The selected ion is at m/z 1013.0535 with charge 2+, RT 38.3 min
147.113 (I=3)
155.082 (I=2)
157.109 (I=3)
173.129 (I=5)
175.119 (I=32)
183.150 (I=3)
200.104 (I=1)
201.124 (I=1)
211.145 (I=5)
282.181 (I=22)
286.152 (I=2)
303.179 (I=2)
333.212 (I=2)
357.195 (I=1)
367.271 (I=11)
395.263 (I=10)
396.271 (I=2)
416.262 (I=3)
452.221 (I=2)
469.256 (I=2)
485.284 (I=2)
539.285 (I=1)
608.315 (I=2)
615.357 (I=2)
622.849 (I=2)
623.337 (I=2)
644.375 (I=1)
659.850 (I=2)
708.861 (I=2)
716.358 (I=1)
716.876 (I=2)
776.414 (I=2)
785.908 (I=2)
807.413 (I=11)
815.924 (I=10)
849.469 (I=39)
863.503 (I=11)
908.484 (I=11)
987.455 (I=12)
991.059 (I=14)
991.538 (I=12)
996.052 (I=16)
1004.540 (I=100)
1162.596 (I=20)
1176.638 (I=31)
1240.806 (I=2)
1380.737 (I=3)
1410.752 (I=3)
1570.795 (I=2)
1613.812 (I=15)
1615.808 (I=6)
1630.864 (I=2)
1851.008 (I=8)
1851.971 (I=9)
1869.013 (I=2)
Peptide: LPAIPTNRPSEPHAQLQR
Estimated confidence: 0.99
PTMs: none
Molecular formula: C88H145N29O26
Calculated monoisotopic mass: 2024.0916 Da
Mass error: +0.4 ppm
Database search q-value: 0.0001
Taxon: Mus musculus
Neutral mass: 2024.092 Da
Assigned peaks: 175.12 (y1), 303.18 (y2), 416.26 (y3), 615.36 (y5), 849.47 (y7), 1162.60 (y10), 659.85 (y11^2+), 716.88 (y12^2+), 815.92 (y14^2+), 211.15 (b2), 282.18 (b3), 395.26 (b4), 863.50 (b8), 1176.64 (b11), 1410.75 (b13), 1851.01 (b17), 157.11 (y1-H2O), 286.15 (y2-NH3), 1613.81 (y14-NH3), 807.41 (y14-NH3^2+), 183.15 (a2), 367.27 (a4), 1004.54 (prec-NH3^2+), 200.10 (internal-AQ), 469.26 (internal-PTNR)

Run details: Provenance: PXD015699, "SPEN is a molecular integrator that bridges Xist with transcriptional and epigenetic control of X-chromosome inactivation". Sample: Mus musculus. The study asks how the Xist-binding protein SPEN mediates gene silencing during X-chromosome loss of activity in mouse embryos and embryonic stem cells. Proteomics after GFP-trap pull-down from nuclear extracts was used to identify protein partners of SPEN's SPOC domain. Recorded for this sample: material: nuclear extract; extract: GFP-trap immunoprecipitate. Cleaved with trypsin. Fragmentation: HCD; instrument: Q Exactive HF-X.